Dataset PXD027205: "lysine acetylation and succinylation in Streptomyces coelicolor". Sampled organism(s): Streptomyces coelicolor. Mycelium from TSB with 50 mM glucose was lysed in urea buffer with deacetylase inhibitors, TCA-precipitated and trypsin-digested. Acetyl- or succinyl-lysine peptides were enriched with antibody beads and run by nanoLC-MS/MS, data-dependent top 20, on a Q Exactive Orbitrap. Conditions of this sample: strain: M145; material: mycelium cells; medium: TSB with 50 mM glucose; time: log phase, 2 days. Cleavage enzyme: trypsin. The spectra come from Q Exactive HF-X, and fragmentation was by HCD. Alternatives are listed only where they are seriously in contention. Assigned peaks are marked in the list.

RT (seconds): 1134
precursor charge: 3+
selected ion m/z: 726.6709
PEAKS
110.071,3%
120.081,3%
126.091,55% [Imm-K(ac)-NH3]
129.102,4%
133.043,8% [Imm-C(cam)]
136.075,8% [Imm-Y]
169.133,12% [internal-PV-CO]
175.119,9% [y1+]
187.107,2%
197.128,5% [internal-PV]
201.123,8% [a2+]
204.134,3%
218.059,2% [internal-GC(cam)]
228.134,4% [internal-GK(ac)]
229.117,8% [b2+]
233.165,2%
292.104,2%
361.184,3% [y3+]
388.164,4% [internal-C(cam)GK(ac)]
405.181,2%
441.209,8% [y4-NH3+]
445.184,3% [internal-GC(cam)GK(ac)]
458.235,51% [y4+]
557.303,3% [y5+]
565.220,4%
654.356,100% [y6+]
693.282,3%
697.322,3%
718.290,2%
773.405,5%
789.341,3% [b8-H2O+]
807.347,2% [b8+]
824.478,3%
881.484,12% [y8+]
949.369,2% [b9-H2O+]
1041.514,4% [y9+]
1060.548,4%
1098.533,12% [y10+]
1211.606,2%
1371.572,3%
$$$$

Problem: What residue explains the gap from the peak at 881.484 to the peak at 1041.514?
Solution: Spacing 160.030 -> cysteine (C) with carbamidomethylation, residue mass 160.031.

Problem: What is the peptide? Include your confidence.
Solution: VEEGTYGAC(cam)LGC(cam)GK(ac)PVPGER (confident, 99%)